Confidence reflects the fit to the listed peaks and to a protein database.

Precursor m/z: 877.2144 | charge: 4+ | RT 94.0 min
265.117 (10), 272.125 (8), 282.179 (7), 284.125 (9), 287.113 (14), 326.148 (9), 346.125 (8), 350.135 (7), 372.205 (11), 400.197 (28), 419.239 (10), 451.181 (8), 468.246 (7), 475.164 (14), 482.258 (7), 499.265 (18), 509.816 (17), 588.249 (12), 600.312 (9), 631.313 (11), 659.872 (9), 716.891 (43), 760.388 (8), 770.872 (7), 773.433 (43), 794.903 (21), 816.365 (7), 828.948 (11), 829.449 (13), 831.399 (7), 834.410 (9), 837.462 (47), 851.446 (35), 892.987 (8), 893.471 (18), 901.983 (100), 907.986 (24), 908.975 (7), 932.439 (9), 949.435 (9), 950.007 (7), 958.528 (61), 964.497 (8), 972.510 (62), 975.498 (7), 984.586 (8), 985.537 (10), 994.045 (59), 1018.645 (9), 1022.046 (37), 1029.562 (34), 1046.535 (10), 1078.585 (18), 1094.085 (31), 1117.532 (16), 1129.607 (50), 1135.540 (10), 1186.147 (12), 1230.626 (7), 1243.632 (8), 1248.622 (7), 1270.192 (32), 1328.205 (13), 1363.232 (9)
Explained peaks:
509.816,y9^2+
659.872,y12^2+ +NAD
716.891,y13^2+ +N
773.433,y14^2+ +L
837.462,y15^2+ +Q
901.983,y16^2+ +E
958.528,y17^2+ +I
994.045,y18^2+ +A
1029.562,y19^2+ +A
1094.085,y20^2+ +E
1129.607,y21^2+ +A
1186.147,y22^2+ +I
1270.192,y24^2+ +PA
1363.232,y26^2+ +AD
1135.540,b11
1248.622,b12 +I
828.948,y15-NH3^2+
892.987,y16-H2O^2+
893.471,y16-NH3^2+
950.007,y17-NH3^2+
985.537,y18-NH3^2+
287.113,b3-H2O
400.197,b4-H2O
499.265,b5-H2O
600.312,b6-H2O
834.410,b8-H2O
949.435,b9-H2O
1117.532,b11-H2O
1230.626,b12-H2O
265.117,TY internal
272.125,AEA internal
282.179,PAI internal
284.125,ADP internal
350.135,YAD internal
451.181,TYAD internal
482.258,PAIAE internal
829.449,y15-NH3^2+ iso1
ID: GW[Trp->Kynurenin]GLVTYADPAIAEAAIEQLNNADLGGRPIHIR (prob. 35%); else anything else (prob. 65%)

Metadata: The material is from Ectocarpus siliculosus. Peptides were produced with trypsin as the protease. Mass spectrometer Q Exactive HF-X, fragmentation HCD.